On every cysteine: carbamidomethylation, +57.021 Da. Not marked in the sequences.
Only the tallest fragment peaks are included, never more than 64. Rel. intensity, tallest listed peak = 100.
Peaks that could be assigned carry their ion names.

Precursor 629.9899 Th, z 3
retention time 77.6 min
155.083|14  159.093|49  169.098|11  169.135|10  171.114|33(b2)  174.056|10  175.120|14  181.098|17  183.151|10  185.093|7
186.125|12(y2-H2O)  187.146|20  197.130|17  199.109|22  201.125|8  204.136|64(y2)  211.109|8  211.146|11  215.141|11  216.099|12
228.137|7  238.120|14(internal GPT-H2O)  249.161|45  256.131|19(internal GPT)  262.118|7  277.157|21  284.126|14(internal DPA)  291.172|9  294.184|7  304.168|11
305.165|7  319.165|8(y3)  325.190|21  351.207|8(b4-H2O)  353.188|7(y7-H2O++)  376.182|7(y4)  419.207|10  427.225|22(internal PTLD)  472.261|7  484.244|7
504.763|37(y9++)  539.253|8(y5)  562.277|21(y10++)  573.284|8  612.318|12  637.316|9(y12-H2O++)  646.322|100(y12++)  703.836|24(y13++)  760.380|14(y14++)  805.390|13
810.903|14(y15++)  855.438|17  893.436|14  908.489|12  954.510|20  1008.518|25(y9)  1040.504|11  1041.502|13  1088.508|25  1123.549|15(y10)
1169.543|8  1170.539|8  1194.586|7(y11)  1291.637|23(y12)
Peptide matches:
* LGPTLDPAN[Deamidated]ERLAYGDGK [very strong]
Modifications: deamidation on N9
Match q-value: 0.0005

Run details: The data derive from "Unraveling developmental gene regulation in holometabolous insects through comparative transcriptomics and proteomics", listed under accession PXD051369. The sample under study is from Bombyx mori. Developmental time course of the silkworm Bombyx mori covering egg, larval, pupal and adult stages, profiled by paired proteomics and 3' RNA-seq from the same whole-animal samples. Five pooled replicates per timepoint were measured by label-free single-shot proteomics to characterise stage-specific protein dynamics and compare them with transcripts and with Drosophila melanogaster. Conditions of this sample: material: whole animal; time: egg, freshly laid (white); stage: egg. The peptides come from proteins digested with trypsin. Fragmentation was carried out by HCD, with Orbitrap Exploris 480 as the instrument.